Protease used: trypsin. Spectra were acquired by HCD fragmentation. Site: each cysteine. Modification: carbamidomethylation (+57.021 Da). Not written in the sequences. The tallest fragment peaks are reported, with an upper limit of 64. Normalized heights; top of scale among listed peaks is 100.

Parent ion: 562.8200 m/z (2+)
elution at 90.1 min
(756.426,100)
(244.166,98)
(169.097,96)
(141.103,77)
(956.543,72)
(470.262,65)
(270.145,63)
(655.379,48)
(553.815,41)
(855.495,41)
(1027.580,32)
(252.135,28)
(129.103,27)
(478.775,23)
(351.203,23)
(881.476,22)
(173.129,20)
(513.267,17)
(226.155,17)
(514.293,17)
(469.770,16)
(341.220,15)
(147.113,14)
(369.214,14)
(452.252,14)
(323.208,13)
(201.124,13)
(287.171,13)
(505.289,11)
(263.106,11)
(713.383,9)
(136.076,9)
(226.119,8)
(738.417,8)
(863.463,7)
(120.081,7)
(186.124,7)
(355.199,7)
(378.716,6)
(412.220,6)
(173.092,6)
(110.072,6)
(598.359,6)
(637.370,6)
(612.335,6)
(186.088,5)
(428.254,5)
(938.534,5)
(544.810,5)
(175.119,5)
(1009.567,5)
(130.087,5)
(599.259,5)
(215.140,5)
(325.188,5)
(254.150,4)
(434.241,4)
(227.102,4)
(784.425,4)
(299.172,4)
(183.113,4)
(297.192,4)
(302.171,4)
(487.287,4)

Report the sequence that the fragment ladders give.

The uncharged mass of the precursor at m/z 562.8200 (2+) is 1123.625 Da.

y series (read from the C-terminus; start 19.018, water plus a proton):
y1 147.113: +128.095 = K
y2 244.166: +97.053 = P
y 598.359: +354.193 = residues left unassigned
y 756.426: +158.067 = a gap consistent with A + S, or G + T
y 855.495: +99.069 = V
y 956.543: +101.048 = T
y 1027.580: +71.037 = A
Between the last y ion and the whole peptide (MH+): 97.05 = P

b series, reading in from the N-terminus, initial value a proton (1.007):
b2 169.097: +168.090 = a gap consistent with A + P
b3 270.145: +101.048 = T
b4 369.214: +99.069 = V
b5 470.262: +101.048 = T
b7 655.379: +185.117 = a gap consistent with G + K
b9 881.476: +226.097 = a gap consistent with E + P
From the last b ion to the whole peptide (MH+ - H2O): 225.15 = a gap consistent with K + P

Across the two ladders, b 470.262 to the complement of y 598.359: 57.02 = G
Across the two ladders, b 655.379 to the complement of y 598.359: 128.10 = K

Partial sequence: PATVTGK<gap 226.097>PK.

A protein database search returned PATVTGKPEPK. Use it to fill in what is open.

Gap 226.097 -> PE (226.095)
Peptide mass: 1123.624 Da (calculated).

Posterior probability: 99%
Interpreted peaks: 756.426 = y7; 244.166 = y2; 169.097 = b2; 141.103 = a2; 956.543 = y9; 470.262 = b5; 270.145 = b3; 655.379 = b7; 553.815 = precursor-18^2; 855.495 = y8; 1027.580 = y10; 252.135 = b3-18; 129.103 = y1-18; 478.775 = y9^2; 351.203 = b4-18; 881.476 = b9; 173.129 = internal TV-28; 226.155 = y2-18; 514.293 = y10^2; 469.770 = y9-18^2; 341.220 = a4; 147.113 = y1; 369.214 = b4; 452.252 = b5-18; 201.124 = internal TV; 287.171 = internal TGK; 505.289 = y10-18^2; 738.417 = y7-18; 863.463 = b9-18; 186.124 = internal GK; 355.199 = y3-18; 378.716 = y7^2; 412.220 = internal GKPE; 173.092 = internal AT; 598.359 = y5; 637.370 = b7-18; 428.254 = y8^2; 938.534 = y9-18; 1009.567 = y10-18; 130.087 = y1-17; 227.102 = internal PE; 183.113 = internal TV-18; 302.171 = internal TVT